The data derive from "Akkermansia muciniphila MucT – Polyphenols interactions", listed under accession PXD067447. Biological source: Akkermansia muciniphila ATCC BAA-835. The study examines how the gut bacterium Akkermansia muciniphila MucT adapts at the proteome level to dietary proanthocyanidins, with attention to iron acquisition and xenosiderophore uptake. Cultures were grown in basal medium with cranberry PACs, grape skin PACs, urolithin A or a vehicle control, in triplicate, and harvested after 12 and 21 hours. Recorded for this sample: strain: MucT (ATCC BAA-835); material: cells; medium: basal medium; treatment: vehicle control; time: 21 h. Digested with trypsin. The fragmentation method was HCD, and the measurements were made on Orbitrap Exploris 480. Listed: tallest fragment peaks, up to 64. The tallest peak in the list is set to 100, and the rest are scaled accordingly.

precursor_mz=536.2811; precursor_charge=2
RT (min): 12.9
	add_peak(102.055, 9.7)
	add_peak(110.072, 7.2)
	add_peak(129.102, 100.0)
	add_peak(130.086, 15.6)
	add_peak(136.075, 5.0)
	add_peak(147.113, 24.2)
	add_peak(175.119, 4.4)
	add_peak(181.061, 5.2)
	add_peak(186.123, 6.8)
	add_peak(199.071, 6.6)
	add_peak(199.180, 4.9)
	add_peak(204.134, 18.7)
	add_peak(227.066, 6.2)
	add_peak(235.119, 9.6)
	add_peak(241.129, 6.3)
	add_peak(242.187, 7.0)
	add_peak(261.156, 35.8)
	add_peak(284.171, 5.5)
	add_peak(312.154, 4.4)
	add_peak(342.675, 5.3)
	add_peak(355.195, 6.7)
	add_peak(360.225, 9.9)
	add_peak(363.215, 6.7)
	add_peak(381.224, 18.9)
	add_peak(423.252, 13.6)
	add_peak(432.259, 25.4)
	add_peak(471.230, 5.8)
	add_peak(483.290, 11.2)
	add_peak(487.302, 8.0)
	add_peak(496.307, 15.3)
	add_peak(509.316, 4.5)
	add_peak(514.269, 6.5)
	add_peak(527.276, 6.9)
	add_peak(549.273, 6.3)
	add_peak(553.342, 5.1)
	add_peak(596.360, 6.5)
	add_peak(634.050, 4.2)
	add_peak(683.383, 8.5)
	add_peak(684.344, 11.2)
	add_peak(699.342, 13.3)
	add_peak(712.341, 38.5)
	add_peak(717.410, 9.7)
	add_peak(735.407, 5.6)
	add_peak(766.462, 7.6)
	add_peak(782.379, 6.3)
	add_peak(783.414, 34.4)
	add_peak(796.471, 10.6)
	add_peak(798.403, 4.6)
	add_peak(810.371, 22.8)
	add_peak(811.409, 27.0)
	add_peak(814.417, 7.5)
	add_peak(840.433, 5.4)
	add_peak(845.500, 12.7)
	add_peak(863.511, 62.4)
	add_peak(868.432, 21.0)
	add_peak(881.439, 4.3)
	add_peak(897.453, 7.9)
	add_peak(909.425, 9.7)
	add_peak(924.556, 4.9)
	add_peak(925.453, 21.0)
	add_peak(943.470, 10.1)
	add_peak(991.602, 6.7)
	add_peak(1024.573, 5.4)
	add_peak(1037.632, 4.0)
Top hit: TRFSGYVGGK
P(correct): 0.99
Could also be: none close
Calculated mass: 1070.5509 Da | Precursor error: -3.0 ppm | Bonds covered: 6 of 9 | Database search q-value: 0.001 | Neutral mass: 1070.548 Da
Peak annotations: 129.102 y1-H2O+ | 130.086 y1-NH3+ | 136.075 immonium Y | 147.113 y1+ | 186.123 y2-H2O+ | 204.134 y2+ | 241.129 b2-NH3+ | 261.156 y3+ | 360.225 y4+ | 527.276 precursor-H2O++ | 549.273 b5+ | 684.344 a6+ | 712.341 b6+ | 783.414 a7+ | 811.409 b7+ | 814.417 y8+ | 840.433 a8+ | 868.432 b8+ | 897.453 a9+ | 925.453 b9+